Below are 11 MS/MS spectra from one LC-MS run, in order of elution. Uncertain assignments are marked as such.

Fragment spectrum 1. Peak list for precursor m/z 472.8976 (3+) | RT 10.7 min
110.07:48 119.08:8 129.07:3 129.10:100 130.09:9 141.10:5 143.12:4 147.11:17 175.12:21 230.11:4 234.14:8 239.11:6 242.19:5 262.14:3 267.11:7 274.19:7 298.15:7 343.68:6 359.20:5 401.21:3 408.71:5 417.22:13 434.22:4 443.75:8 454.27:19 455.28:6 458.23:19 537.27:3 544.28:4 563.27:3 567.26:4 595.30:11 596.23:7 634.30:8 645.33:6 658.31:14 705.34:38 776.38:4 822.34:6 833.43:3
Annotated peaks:
y1 +R 175.12
y3 +PS 359.20
y5 +NA 544.28
y6 +T 645.33
y10++ 537.27
y12++ +QN 658.31
b2 +TQ 230.11
Peptide matches:
  TQNGQDKTNAPSR [90%]
Formula: C55H93N21O23
Intensity explained: 12%
Protein: Activity-dependent neuroprotector homeobox protein (ADNP, Q9H2P0)
Measured neutral mass: 1415.671 Da
Probably mixed in: LKAAEAESK [z=2] - y1 147.11, y2 234.14, b2 242.19, y4 434.22, y5 563.27, y6 634.30, y7 705.34, y8 833.43

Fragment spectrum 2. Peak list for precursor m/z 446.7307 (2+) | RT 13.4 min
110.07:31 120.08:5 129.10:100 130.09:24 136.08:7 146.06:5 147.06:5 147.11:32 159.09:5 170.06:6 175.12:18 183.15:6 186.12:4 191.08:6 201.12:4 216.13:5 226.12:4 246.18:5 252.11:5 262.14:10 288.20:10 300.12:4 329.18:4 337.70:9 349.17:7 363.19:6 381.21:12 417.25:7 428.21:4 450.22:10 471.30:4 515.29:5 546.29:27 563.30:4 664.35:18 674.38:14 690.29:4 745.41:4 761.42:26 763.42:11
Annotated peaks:
y1 +R 175.12
y2 +L 288.20
y3 +E 417.25
y4 +E 546.29
y5 +K 674.38
y5++ 337.70
y6 +S 761.42
y6++ 381.21
y5-NH3++ 329.18
a2 191.08
Peptide matches:
  MSKEELR [99%]
Formula: C36H65N11O13S
Intensity explained: 28%
Protein: 3'-5' exoribonuclease 1 (ERI1, Q8IV48)
Measured neutral mass: 891.447 Da

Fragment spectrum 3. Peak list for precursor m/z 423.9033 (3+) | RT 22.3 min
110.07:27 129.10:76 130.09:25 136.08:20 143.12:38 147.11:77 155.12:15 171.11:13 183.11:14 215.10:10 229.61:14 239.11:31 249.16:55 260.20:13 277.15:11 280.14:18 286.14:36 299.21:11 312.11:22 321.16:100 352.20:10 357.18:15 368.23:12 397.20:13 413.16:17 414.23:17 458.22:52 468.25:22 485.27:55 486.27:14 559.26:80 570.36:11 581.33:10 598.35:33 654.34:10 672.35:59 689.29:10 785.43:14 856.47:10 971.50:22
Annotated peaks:
y1 +K 147.11
y2 +C[+71.0371] 321.16
y3 +H 458.22
y3++ 229.61
y4 +T 559.26
y4++ 280.14
y5 +L 672.35
y6 +L 785.43
y7 +A 856.47
y8 +D 971.50
b3 +KAV 299.21
b4 +D 414.23
b5 +A 485.27
b6 +L 598.35
y1-H2O 129.10
y1-NH3 130.09
y5-H2O 654.34
b2-NH3 183.11
b4-NH3 397.20
b5-NH3 468.25
b6-NH3 581.33
a6 570.36
int AV-CO 143.12
int AV 171.11
int VD 215.10
int TH 239.11
int AVD 286.14
int HC[+71.0371] 312.11
int LTH 352.20
int AVDA 357.18
int THC[+71.0371] 413.16
immonium H 110.07
Peptide matches:
  KAVDALLTHC[+71.0371]K [90%]
Protein: Ribosomal L1 domain-containing protein 1 (RSL1D1, O76021)
Measured neutral mass: 1268.688 Da

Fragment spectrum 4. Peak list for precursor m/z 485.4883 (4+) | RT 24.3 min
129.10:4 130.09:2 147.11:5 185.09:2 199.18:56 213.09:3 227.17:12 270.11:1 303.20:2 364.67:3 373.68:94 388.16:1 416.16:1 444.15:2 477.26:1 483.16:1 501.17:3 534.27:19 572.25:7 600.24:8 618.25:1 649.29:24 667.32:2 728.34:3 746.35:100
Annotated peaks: nothing assigned
Peptide matches: not identified
Measured neutral mass: 1937.924 Da

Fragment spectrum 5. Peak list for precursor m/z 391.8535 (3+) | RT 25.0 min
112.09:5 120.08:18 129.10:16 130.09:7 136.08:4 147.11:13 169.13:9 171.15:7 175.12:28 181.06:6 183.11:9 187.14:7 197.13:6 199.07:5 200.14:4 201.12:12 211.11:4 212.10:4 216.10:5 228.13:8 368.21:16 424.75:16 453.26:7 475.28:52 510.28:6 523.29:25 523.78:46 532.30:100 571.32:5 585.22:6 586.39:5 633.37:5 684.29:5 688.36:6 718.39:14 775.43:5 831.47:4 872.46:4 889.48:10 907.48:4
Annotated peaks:
y1 +R 175.12
b2-H2O 211.11
a2 201.12
immonium R-NH3 112.09
Peptide matches:
  DLC[+71.0371]NTHLMR [60%]
Measured neutral mass: 1172.539 Da

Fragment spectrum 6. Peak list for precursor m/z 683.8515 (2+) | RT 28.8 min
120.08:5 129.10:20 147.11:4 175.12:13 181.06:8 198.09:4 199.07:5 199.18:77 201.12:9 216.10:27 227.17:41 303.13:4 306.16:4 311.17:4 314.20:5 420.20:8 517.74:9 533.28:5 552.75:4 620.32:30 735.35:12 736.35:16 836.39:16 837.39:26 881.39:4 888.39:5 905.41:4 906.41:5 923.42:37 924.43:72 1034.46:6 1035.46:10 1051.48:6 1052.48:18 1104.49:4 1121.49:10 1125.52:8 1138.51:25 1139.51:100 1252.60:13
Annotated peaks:
y1 +K 147.11
y8 881.39
y10 +ML 1125.52
y1-H2O 129.10
immonium F 120.08
Peptide matches:
  KIMLNEASGFEK [90%]
Formula: C60H99N15O19S
Intensity explained: 6%
Protein: DNA excision repair protein ERCC-6 (ERCC6, Q03468)
Measured neutral mass: 1365.688 Da

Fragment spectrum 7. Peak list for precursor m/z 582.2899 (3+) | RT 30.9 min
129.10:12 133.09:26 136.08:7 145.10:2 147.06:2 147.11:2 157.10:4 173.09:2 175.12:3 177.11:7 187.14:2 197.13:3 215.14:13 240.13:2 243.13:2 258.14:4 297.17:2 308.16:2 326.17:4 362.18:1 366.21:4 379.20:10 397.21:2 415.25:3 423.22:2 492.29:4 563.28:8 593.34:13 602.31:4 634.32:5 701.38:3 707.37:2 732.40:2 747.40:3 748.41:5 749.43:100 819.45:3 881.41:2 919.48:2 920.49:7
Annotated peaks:
y1 +K 147.11
y3 +FE 423.22
y6 +GQV 707.37
y7 +C[+71.0371] 881.41
b6 602.31
b7 +V 701.38
y1-H2O 129.10
y2-H2O 258.14
immonium Y 136.08
Peptide matches:
  KSSGEIVYC[+71.0371]GQVFEK [90%]
Protein: Large ribosomal subunit protein eL20 (RPL18A, Q02543)
Measured neutral mass: 1743.848 Da
Probably mixed in: EITALAPSTMK [z=2] - b2 243.13, y5 563.28, y6 634.32, y7 747.40, y9 919.48

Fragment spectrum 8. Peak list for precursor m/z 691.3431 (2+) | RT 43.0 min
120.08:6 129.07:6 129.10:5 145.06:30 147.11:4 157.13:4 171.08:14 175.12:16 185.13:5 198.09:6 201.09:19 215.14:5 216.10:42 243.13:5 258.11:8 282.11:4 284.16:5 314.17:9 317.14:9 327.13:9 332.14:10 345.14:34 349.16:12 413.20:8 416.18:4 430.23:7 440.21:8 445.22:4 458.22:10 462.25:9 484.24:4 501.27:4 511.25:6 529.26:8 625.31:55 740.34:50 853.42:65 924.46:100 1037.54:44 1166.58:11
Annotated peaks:
y1 +R 175.12
y2 +C[+71.0371] 349.16
y3 +L 462.25
y4 +Y 625.31
y5 +D 740.34
y6 +L 853.42
y7 +A 924.46
y8 +L 1037.54
y9 +E 1166.58
b2 +SG 145.06
b3 +A 216.10
b4 +E 345.14
b5 +L 458.22
b6 +A 529.26
y2-NH3 332.14
y3-NH3 445.22
b3-H2O 198.09
b4-H2O 327.13
b5-H2O 440.21
b6-H2O 511.25
a4 317.14
a5 430.23
a6 501.27
int GA 129.07
int LA-CO 157.13
int LA 185.13
int AE 201.09
int EL-CO 215.14
int EL 243.13
int GAE 258.11
int AEL 314.17
Peptide matches:
  SGAELALDYLC[+71.0371]R [90%]
Protein: Protein cholesin (CHLSN, Q9BRJ6)
Measured neutral mass: 1380.672 Da

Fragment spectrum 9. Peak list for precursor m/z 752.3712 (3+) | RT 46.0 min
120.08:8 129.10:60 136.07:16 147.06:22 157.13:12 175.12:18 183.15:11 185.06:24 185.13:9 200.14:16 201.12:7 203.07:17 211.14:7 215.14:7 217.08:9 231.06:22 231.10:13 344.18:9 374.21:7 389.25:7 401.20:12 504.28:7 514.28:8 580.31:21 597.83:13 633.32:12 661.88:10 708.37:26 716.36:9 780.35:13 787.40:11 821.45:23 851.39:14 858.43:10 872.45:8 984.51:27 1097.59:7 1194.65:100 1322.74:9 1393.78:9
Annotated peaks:
y1 +R 175.12
y4 +YLE 580.31
y5 +Q 708.37
y6 +L 821.45
y7 +Y 984.51
y8 +L 1097.59
y9 +P 1194.65
y9++ 597.83
y10 +K 1322.74
y10++ 661.88
y11 +A 1393.78
b2 +DD 231.06
a2 203.07
int LA-CO 157.13
int PL-CO 183.15
int LA 185.13
int AK 200.14
int PL 211.14
int TE 231.10
int TEL 344.18
int PLY 374.21
immonium Y 136.07
Peptide matches:
  DDGGC[+71.0371]TELAKPLYLQYLER [90%]
Protein: Chromatin-remodeling ATPase INO80 (INO80, Q9ULG1)
Measured neutral mass: 2254.092 Da

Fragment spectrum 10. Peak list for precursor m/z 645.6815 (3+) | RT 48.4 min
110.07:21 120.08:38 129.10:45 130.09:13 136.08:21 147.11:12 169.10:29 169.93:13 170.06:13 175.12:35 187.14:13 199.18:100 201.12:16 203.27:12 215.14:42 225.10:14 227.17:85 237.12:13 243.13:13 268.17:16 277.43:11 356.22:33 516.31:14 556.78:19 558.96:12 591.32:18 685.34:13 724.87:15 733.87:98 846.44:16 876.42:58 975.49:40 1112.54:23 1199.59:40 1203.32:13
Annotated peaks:
y1 +R 175.12
y4 +LLD 516.31
y7 +C[+71.0371]AD 876.42
y8 +V 975.49
y9 +H 1112.54
y9++ 556.78
y10 +S 1199.59
y12++ +AV 685.34
y13++ +P 733.87
b2 +LL 227.17
b3 +E 356.22
y13-H2O++ 724.87
y15-NH3++ 846.44
a2 199.18
int PA 169.10
int LE-CO 215.14
int SH 225.10
int LE 243.13
int PAV 268.17
int PAVSHV 591.32
immonium H 110.07
Peptide matches:
  LLEIPAVSHVC[+71.0371]ADLLDR [90%]
Protein: Zinc finger and BTB domain-containing protein 7A (ZBTB7A, O95365)
Measured neutral mass: 1934.023 Da

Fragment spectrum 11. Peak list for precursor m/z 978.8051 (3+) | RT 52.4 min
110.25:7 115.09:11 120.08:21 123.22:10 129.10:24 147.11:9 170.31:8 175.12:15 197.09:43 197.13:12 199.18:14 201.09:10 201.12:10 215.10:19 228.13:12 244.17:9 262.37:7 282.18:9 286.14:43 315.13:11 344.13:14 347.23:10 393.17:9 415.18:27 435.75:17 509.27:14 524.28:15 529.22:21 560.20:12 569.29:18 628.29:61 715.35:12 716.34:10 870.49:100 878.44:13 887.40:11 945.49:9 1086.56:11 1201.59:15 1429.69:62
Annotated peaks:
y1 +K 147.11
y3 +SL 347.23
y8 870.49
y8++ 435.75
y10 +SE 1086.56
y11 +D 1201.59
y13 +PM 1429.69
y13++ 715.35
y16++ +INV 878.44
b2 +[+42.0106]-TA 215.10
b3 +A 286.14
b4 +E 415.18
b5 +N 529.22
b6 +V 628.29
y1-H2O 129.10
b2-H2O 197.09
int VP 197.13
int AE 201.09
int IS 201.12
int IN 228.13
int AEN 315.13
int PMD 344.13
int PMDSE 560.20
Peptide matches:
  [+42.0106]-TAAENVC[+71.0371]YTLINVPMDSEPPSEISLK [90%]
Protein: Coatomer subunit beta (COPB1, P53618)
Measured neutral mass: 2933.393 Da

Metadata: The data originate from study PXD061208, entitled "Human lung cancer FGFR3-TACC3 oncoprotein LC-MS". Source species: Homo sapiens. The study looks for interaction partners that may mediate oncogenesis driven by the FGFR3-TACC3 fusion in lung cancer. FLAG immunoprecipitates from A549 cells expressing FGFR3 or one of two FGFR3-TACC3 fusion variants (FTS, FTL) were analysed by label-free quantitative proteomics. RIPA lysis, anti-FLAG M2 bead immunoprecipitation, FASP trypsin digestion; nanoLC (C18, 60 min gradient) on Orbitrap Exploris 480 with FAIMS (-40/-60 V), DDA HCD, label-free. Recorded for this sample: strain: A549; material: cell lysate immunoprecipitate; genotype: FGFR3 overexpression; extract: anti-FLAG immunoprecipitation. The protease used was trypsin. Mass spectrometer: Orbitrap Exploris 480. Fragmentation method: HCD.